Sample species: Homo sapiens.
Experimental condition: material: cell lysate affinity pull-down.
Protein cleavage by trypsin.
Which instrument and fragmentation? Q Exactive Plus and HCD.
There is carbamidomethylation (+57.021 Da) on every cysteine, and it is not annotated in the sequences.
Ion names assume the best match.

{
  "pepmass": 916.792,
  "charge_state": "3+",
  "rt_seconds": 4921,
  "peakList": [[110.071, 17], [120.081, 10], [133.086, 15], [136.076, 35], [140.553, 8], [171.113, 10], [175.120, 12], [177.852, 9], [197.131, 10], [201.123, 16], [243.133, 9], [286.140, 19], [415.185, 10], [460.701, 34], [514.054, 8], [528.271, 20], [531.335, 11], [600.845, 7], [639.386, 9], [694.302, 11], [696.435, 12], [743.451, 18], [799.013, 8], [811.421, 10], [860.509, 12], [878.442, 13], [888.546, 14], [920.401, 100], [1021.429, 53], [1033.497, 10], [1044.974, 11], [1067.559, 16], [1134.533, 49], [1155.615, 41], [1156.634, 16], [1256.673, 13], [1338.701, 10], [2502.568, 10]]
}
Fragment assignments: {"175.120": "y1 +R", "694.302": "y5", "920.401": "y7 +PE", "460.701": "y7^2", "1021.429": "y8 +T", "1134.533": "y9 +L", "171.113": "b2 +GI", "286.140": "b3 +D", "528.271": "b5 +IE", "1067.559": "b10", "1338.701": "b13 +VGD", "197.131": "internal PV", "201.123": "internal VT", "243.133": "internal IE", "136.076": "Y immonium"}
Candidate sequences: {"GIDIEPVTLEVGDYILTPEMCVER": 0.90}
Mods: only the fixed ones; Chemical formula: C120H194N28O41S2; Explained intensity: 58%; Bonds covered: 10 of 23; Source protein: DNA repair endonuclease XPF (ERCC4, Q92889); Protein positions: 703-726; Species: Homo sapiens; Residues whose order the peaks leave open: G1-I2, I4-E5, P6-E10, V11-D13, Y14-I15, P18-E19, M20-E23